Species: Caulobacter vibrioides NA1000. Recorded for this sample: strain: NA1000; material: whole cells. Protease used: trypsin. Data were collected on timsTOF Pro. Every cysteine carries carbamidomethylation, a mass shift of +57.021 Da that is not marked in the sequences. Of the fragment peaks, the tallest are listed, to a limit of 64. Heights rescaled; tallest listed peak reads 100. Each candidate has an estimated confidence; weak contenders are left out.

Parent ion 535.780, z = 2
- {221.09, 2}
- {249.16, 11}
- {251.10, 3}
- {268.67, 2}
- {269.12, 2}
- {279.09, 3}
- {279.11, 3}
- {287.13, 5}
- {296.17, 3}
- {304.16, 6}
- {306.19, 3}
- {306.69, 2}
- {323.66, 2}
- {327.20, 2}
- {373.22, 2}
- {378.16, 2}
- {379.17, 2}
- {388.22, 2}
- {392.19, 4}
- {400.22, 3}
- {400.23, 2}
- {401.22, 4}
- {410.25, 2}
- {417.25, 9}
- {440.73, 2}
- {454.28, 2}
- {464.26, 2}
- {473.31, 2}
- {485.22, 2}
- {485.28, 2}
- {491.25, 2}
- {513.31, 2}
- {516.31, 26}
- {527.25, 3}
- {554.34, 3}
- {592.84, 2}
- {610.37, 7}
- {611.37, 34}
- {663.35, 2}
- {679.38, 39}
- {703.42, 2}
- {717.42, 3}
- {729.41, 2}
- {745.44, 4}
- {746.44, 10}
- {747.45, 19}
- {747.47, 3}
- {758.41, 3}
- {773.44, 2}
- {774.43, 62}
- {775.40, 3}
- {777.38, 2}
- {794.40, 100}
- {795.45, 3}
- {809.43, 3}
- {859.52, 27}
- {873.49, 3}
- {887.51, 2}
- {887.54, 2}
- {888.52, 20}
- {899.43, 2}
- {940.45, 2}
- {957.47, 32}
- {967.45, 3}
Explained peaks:
304.16 → y2
417.25 → y3
516.31 → y4
679.38 → y5
794.40 → y6
957.47 → y7
392.19 → b3
287.13 → y2-17
400.22 → y3-17
777.38 → y6-17
940.45 → y7-17
249.16 → a2
378.16 → internal DYV
491.25 → internal DYVL
Assignment: LYDYVLER
Estimated confidence: confident
Elemental formula: C50H75N11O15; Theoretical neutral mass: 1069.5444 Da; Intensity explained: 47%; Bonds covered: 6 of 7; Order not fixed by the main ion series: E7-R8